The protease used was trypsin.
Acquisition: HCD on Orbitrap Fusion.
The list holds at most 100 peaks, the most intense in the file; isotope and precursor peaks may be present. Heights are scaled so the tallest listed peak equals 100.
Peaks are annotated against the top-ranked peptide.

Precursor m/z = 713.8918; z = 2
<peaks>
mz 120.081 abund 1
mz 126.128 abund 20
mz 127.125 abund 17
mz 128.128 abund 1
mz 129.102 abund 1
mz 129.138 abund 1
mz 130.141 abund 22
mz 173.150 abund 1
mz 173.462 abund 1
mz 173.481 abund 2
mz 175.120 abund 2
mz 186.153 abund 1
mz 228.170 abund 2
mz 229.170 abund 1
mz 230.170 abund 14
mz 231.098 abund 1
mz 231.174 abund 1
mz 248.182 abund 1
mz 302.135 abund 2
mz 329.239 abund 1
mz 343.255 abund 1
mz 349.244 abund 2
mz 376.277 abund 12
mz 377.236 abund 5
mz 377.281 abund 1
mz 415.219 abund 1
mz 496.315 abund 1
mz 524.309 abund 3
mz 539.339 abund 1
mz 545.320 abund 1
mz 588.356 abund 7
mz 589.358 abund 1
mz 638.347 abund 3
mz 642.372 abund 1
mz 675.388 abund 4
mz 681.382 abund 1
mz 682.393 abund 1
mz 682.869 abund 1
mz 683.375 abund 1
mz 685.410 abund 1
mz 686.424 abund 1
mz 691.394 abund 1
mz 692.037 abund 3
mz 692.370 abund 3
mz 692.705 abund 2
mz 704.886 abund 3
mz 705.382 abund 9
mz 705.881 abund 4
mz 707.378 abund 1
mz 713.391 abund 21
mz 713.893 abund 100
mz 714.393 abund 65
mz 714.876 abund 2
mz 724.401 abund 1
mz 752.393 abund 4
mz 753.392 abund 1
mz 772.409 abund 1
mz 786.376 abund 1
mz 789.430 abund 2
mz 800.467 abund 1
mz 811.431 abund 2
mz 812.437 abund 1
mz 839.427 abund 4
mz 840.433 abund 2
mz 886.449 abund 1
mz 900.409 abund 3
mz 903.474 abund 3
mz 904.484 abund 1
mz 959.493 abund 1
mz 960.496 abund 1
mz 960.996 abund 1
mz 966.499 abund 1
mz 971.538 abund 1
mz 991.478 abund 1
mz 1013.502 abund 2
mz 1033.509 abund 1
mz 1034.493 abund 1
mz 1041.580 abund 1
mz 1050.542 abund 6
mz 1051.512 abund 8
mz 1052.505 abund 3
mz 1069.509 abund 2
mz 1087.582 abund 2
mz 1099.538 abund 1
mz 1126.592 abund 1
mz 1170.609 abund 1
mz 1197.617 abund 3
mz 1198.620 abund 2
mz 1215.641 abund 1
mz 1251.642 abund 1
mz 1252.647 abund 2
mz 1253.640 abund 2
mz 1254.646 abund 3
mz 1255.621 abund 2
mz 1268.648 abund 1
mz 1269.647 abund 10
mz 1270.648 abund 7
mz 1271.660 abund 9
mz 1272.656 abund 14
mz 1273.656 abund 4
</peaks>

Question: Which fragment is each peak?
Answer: [(376.277, "y1 +K[TMT6plex]"), (588.356, "y3 +PD"), (675.388, "y4 +S"), (789.430, "y5 +N"), (903.474, "y6 +N"), (1050.542, "y7 +F"), (377.236, "b1 +[TMT6plex]-F"), (524.309, "b2 +F"), (638.347, "b3 +N"), (752.393, "b4 +N"), (839.427, "b5 +S"), (1051.512, "b7 +PD"), (772.409, "y5-NH3"), (886.449, "y6-NH3"), (349.244, "a1"), (496.315, "a2"), (724.401, "a4"), (811.431, "a5"), (704.886, "precursor-H2O^2"), (705.382, "precursor-NH3^2"), (713.893, "precursor^2"), (120.081, "F immonium"), (230.170, "tag ion"), (126.128, "reporter ion"), (127.125, "reporter ion"), (128.128, "reporter ion"), (129.138, "reporter ion"), (130.141, "reporter ion"), (231.174, "tag ion M+1"), (377.281, "y1 M+1"), (589.358, "y3 M+1"), (705.881, "precursor-NH3^2 M+1"), (714.393, "precursor^2 M+1"), (753.392, "b4 M+1"), (812.437, "a5 M+1"), (840.433, "b5 M+1"), (904.484, "y6 M+1")]

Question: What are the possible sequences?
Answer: [TMT6plex]-FFNNSPDK[TMT6plex] (99%)

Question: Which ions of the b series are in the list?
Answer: b1, b2, b3, b4, b5 and b7.

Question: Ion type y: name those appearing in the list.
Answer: y1, y3, y4, y5, y6 and y7.

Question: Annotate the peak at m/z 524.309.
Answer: mz=524.309; ion=b2; description=the first 2 residues (FF), charge 1+